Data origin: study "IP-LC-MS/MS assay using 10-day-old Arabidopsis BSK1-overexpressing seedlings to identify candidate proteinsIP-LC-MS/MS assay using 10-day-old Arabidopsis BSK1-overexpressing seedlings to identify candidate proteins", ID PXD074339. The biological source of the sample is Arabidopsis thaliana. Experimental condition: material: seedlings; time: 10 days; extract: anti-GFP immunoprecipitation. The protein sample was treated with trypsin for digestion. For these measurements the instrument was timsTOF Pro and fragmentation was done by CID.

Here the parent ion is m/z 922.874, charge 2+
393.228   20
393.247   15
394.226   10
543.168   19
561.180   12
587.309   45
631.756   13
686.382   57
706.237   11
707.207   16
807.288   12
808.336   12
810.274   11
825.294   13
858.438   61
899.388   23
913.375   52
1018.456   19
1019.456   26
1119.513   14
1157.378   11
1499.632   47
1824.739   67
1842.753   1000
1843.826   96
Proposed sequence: GSGGDGC[+57.0215]YMC[+57.0215]GGVGHFAR [toss-up, 60%]
Annotation: y3 = 393.228; y5 = 587.309; y6 = 686.382